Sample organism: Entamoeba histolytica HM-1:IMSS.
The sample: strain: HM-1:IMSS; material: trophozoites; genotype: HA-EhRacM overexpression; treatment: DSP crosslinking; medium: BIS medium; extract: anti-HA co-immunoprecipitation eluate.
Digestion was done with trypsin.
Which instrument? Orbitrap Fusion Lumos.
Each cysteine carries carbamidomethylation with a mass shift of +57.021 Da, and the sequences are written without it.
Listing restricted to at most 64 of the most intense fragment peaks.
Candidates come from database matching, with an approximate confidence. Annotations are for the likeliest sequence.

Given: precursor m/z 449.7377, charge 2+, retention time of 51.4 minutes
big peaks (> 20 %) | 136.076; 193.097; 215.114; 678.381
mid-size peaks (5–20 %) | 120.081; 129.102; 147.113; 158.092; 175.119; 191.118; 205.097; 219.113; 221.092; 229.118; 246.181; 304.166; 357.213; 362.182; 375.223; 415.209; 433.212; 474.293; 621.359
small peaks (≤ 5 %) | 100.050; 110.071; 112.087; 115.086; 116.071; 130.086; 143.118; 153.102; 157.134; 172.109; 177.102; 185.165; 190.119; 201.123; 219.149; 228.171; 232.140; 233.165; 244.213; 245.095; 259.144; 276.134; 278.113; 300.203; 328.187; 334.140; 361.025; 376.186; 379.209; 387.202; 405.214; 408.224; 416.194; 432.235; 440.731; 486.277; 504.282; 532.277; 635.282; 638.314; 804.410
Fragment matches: 147.113 = y(1) +K, 246.181 = y(2) +V, 375.223 = y(3) +E, 474.293 = y(4) +V, 621.359 = y(5) +F, 678.381 = y(6) +G, 221.092 = b(2) +GY, 278.113 = b(3) +G, 129.102 = y(1)-H2O, 130.086 = y(1)-NH3, 228.171 = y(2)-H2O, 357.213 = y(3)-H2O, 635.282 = b(6)-H2O, 193.097 = a(2), 440.731 = p-H2O 2+, 177.102 = int GF-CO, 201.123 = int VE-CO, 205.097 = int GF, 229.118 = int VE, 304.166 = int GFV, 328.187 = int VEV, 376.186 = int FVE, 120.081 = imm F, 136.076 = imm Y
Best candidate: GYGFVEVK - 0.99
PTMs: none
Calculated mass: 897.4596 Da
Intensity explained: 67%
Backbone bonds with an ion: 6 of 7
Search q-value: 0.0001
Species: Entamoeba histolytica
Precursor neutral mass: 897.461 Da
Order not fixed by the main ion series: G1-Y2